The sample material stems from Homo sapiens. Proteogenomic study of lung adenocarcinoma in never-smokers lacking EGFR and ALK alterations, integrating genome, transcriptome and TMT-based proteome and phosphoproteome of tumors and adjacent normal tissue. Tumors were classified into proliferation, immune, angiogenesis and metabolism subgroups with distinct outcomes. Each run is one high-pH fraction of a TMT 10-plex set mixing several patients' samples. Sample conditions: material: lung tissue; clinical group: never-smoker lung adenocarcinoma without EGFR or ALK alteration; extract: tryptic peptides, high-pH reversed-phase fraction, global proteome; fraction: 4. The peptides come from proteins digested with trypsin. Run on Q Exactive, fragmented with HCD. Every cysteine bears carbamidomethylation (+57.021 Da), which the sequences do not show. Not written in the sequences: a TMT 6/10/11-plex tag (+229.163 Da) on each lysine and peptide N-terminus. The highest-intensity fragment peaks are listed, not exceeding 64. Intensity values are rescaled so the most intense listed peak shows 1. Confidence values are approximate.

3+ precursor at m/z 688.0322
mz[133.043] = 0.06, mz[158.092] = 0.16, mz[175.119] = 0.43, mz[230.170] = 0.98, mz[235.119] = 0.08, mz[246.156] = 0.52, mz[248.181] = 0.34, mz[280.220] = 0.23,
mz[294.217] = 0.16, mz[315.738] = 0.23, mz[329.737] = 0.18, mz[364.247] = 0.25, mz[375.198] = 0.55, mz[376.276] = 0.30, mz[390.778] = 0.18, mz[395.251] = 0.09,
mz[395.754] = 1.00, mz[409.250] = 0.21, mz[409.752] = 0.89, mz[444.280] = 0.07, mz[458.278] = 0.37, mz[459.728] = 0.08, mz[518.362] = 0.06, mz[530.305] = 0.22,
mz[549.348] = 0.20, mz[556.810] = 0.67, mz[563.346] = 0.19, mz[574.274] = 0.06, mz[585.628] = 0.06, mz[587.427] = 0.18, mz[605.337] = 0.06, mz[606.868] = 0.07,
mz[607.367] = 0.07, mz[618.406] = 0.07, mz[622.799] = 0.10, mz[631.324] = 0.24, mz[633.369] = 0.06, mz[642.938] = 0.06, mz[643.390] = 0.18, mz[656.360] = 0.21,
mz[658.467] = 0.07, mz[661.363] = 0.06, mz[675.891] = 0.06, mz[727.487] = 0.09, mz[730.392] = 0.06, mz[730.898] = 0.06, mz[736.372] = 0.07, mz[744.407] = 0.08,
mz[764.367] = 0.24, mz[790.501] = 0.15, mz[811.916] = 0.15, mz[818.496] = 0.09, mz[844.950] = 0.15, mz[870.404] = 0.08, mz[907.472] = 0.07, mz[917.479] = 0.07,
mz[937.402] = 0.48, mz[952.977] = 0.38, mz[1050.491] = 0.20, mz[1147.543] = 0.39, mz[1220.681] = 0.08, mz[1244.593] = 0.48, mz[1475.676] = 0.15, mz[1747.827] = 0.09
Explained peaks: 175.119 is y1, 246.156 is y2, 375.198 is y3, 937.402 is y8, 1050.491 is y9, 1147.543 is y10, 574.274 is y10++, 1244.593 is y11, 622.799 is y11++, 587.427 is b1, 294.217 is b1++, 658.467 is b2, 329.737 is b2++, 818.496 is b3, 409.752 is b3++, 458.278 is b4++, 563.346 is b6++, 606.868 is b7++, 730.392 is b9++, 158.092 is y1-NH3, 790.501 is a3, 133.043 is immonium C(cam), 230.170 is intact tag, 607.367 is b7++ 13C, 730.898 is b9++ 13C
Peptide candidates:
#1 KACPPLSCSLDEAR - 0.99
PTMs: only the fixed ones | Calculated mass: 2061.0753 Da | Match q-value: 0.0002 | From protein: Mucin-5AC (MUC5AC, P98088) | Residues: 5496-5509 | Organism: Homo sapiens | Observed mass: 2061.075 Da | Order not shown by the fragments: C8-S9, L10-D11